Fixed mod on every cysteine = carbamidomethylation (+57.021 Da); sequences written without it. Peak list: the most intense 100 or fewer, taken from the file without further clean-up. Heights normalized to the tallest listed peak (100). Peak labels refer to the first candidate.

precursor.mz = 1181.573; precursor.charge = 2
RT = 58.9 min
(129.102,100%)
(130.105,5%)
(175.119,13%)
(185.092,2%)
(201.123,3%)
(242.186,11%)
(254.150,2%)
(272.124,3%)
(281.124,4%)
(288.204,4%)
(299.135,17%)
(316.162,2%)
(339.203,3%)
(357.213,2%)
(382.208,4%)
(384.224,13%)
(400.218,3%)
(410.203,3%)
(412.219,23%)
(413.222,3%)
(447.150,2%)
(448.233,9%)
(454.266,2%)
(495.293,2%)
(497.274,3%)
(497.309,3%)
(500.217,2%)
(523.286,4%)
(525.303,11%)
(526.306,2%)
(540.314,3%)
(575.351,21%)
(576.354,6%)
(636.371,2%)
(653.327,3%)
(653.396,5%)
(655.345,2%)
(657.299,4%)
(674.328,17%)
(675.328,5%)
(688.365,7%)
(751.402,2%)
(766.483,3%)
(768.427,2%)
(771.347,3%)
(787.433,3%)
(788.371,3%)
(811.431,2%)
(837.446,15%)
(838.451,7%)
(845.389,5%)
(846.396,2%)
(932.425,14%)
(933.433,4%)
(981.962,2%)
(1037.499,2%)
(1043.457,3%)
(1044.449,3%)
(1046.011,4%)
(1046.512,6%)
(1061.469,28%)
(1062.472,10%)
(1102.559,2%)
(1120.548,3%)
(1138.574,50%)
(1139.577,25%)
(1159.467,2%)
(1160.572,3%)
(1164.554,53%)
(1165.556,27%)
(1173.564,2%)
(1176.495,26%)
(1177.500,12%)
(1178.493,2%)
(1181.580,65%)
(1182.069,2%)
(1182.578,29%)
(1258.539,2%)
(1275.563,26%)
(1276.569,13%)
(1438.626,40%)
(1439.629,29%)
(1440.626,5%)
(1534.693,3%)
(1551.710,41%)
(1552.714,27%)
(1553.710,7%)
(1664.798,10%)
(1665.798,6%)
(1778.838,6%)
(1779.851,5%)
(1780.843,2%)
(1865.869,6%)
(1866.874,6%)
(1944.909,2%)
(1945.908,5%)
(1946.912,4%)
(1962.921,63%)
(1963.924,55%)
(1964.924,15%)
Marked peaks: 175.119 is y_1 +R, 288.204 is y_2 +L, 448.233 is y_3 +C, 674.328 is y_5 +PE, 788.371 is y_6 +N, 845.389 is y_7 +G, 932.425 is y_8 +S, 1061.469 is y_9 +E, 1176.495 is y_10 +D, 1275.563 is y_11 +V, 1438.626 is y_12 +Y, 1551.710 is y_13 +L, 1664.798 is y_14 +I, 1778.838 is y_15 +N, 1865.869 is y_16 +S, 1962.921 is y_17 +P, 981.962 is y_17^2+, 1046.011 is y_18^2+ +K, 1102.559 is y_19^2+ +L, 272.124 is b_2 +[Carbamyl]-DL, 400.218 is b_3 +K, 497.274 is b_4 +P, 811.431 is b_7 +SNI, 657.299 is y_5-NH3, 771.347 is y_6-NH3, 1043.457 is y_9-H2O, 1044.449 is y_9-NH3, 1159.467 is y_10-NH3, 1258.539 is y_11-NH3, 1534.693 is y_13-NH3, 1944.909 is y_17-H2O, 1945.908 is y_17-NH3, 1037.499 is y_18-NH3^2+, 382.208 is b_3-H2O, 185.092 is int(PS), 242.186 is int(LK), 281.124 is int(PSN-H2O), 299.135 is int(PSN), 412.219 is int(PSNI), 500.217 is int(PECL), 525.303 is int(PSNIL), 688.365 is int(PSNILY), 413.222 is int(PSNI) isotope, 526.306 is int(PSNIL) isotope, 675.328 is y_5 isotope, 846.396 is y_7 isotope, 933.433 is y_8 isotope, 1046.512 is y_18^2+ isotope, 1062.472 is y_9 isotope, 1177.500 is y_10 isotope, 1276.569 is y_11 isotope, 1439.629 is y_12 isotope, 1440.626 is y_12 2nd isotope, 1552.714 is y_13 isotope, 1553.710 is y_13 2nd isotope, 1665.798 is y_14 isotope, 1779.851 is y_15 isotope, 1780.843 is y_15 2nd isotope, 1866.874 is y_16 isotope, 1946.912 is y_17-NH3 isotope, 1963.924 is y_17 isotope, 1964.924 is y_17 2nd isotope
Suggested sequence: [Carbamyl]-DLKPSNILYVDESGNPECLR
Probability correct: 99%
Next best: none
Modified residues: carbamylation on the N-terminus
Molecular formula: C100H160N28O36S
Calculated monoisotopic mass: 2361.1271 Da
Explained intensity: 58%

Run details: Source organism: Homo sapiens. The sample: clinical group: histologically normal; time: adult; material: CD4+ T cells; extract: basic reversed-phase peptide fractionation; method: basic reversed-phase fractionation, LTQ Orbitrap Elite; fraction: 05. The sample was digested using trypsin. These are HCD spectra.